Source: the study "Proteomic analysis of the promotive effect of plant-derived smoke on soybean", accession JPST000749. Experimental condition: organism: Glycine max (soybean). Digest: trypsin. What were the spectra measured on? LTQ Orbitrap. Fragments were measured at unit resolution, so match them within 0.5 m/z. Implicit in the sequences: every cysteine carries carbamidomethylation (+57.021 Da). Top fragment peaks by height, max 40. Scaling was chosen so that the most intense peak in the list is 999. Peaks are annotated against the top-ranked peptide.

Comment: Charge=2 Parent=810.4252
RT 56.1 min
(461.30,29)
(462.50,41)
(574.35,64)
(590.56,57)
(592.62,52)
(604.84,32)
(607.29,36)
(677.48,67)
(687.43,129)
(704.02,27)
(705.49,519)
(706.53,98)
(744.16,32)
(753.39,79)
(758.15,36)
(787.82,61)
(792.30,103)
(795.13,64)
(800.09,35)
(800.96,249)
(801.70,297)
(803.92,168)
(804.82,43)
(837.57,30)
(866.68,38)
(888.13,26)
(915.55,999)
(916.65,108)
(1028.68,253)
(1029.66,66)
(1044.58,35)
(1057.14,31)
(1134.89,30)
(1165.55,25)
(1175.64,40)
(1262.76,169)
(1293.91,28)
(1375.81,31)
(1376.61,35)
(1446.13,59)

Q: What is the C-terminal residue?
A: Arginine (R).

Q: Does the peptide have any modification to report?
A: Negative.

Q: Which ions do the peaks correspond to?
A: 462.50 -> y4 | 590.56 -> y5 +Q | 915.55 -> y8 +PEV | 1028.68 -> y9 +L | 1175.64 -> y10 +F | 1262.76 -> y11 +S | 1375.81 -> y12 +L | 592.62 -> b5 | 705.49 -> b6 +L | 574.35 -> b5-H2O | 687.43 -> b6-H2O | 677.48 -> a6 | 801.70 -> parent-H2O^2+ | 706.53 -> b6 M+1 | 916.65 -> y8 M+1 | 1029.66 -> y9 M+1

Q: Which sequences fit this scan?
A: PFLSFLPEVQTADR
ID confidence: secure, 99%
Other candidates: nothing close

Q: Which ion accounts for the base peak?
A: m/z 915.55 is due to y8, that is, the last 8 residues (PEVQTADR), charge 1+.

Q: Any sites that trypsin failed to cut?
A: No, none.